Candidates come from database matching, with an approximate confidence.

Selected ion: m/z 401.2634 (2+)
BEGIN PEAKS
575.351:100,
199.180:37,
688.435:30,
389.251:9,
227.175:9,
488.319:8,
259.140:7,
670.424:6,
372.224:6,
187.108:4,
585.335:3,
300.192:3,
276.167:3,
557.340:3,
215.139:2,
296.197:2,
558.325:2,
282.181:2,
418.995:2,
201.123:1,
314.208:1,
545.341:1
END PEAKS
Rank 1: ILSVLTR
Probability: 98%
Mods: none | Chemical formula: C36H68N10O10 | Monoisotopic mass: 800.5120 Da | Precursor mass error: +0.3 ppm | Cleavages seen: 5 of 6
Fragment matches: 187.108: int. SV; 199.180: a2; 201.123: int. LS; 215.139: int. LT; 227.175: b2; 259.140: y2-NH3; 276.167: y2; 282.181: int. LSV-H2O; 296.197: b3-H2O; 300.192: int. LSV; 314.208: b3; 372.224: y3-NH3; 389.251: y3; 488.319: y4; 557.340: y5-H2O; 558.325: y5-NH3; 575.351: y5; 670.424: y6-H2O; 688.435: y6

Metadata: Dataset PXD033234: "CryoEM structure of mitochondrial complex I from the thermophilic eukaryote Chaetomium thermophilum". Origin (species): Thermochaetoides thermophila. Conditions of this sample: material: purified mitochondrial complex I. Protease used: trypsin. The mass spectrometer used was Orbitrap Fusion Lumos, with HCD as the fragmentation method.